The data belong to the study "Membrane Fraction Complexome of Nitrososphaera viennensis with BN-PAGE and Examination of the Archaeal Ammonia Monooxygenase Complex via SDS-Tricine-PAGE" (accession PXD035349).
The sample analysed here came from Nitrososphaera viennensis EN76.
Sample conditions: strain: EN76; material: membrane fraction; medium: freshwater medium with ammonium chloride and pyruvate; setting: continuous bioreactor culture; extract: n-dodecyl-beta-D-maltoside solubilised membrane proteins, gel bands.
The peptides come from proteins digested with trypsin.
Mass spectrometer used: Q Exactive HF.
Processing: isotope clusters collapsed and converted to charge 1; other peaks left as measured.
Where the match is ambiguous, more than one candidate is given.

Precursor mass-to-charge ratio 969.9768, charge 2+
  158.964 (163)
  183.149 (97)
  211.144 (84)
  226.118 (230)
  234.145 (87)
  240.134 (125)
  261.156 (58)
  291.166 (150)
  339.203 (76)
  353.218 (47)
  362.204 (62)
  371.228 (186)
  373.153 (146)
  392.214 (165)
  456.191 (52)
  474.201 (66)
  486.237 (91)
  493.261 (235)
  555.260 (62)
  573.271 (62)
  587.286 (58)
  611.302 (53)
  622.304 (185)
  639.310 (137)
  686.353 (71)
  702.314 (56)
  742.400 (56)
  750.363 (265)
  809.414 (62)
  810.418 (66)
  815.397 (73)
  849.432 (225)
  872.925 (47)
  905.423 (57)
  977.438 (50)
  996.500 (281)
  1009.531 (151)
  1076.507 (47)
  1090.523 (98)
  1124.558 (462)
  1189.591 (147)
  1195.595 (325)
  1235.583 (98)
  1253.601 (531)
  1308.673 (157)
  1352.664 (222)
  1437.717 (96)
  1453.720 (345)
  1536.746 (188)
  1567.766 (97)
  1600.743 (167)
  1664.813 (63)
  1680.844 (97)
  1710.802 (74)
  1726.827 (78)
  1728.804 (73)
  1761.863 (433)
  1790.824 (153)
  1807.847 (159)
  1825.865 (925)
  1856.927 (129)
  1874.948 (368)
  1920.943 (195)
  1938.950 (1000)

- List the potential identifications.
  1. IPQM[Oxidation]TVEQFVQETTGSK | 99%

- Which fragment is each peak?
  234.145 is y2; 291.166 is y3; 392.214 is y4; 493.261 is y5; 622.304 is y6; 750.363 is y7; 849.432 is y8; 996.500 is y9; 1124.558 is y10; 1253.601 is y11; 1352.664 is y12; 1453.720 is y13; 1600.743 is y14; 1728.804 is y15; 1825.865 is y16; 211.144 is b2; 339.203 is b3; 486.237 is b4; 587.286 is b5; 686.353 is b6; 815.397 is b7; 1090.523 is b9; 1189.591 is b10; 1235.583 is y11-H2O; 1536.746 is y14-CH4SO; 1664.813 is y15-CH4SO; 1710.802 is y15-H2O; 1761.863 is y16-CH4SO; 1807.847 is y16-H2O; 183.149 is a2; 1938.950 is precursor; 226.118 is PQ internal; 373.153 is PQM[Oxidation] internal; 474.201 is PQM[Oxidation]T internal; 573.271 is PQM[Oxidation]TV internal; 702.314 is PQM[Oxidation]TVE internal

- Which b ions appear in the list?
  b2, b3, b4, b5, b6, b7, b9 and b10.

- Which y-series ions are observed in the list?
  y2, y3, y4, y5, y6, y7, y8, y9, y10, y11, y12, y13, y14, y15 and y16.

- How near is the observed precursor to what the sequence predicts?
  Since the calculated m/z is 969.9775, the error works out to -0.7 ppm.

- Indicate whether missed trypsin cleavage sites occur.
  Missed sites: 0.